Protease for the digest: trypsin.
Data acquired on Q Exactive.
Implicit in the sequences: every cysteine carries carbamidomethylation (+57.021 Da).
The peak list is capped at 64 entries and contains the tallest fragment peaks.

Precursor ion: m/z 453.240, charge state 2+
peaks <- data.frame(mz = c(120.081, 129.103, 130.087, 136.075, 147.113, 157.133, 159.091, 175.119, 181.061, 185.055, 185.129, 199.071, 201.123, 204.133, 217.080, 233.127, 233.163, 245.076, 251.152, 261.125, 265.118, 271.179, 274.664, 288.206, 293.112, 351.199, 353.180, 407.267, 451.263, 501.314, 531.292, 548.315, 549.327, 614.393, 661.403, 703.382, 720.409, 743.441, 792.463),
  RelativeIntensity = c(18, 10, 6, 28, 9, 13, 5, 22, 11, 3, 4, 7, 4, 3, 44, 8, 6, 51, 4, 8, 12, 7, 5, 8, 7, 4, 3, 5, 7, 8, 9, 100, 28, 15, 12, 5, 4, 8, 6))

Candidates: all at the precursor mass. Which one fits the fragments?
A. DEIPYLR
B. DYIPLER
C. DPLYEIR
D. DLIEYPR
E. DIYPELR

A, peptide DEIPYLR.

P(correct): 0.98
Marked peaks:
- Y immonium, 136.075
- y1, 175.119
- a2, 217.080
- int. PY-CO, 233.127
- b2, 245.076
- int. PY, 261.125
- y2-NH3, 271.179
- y4++, 274.664
- y2, 288.206
- y3, 451.263
- y4-NH3, 531.292
- y4, 548.315
- y5, 661.403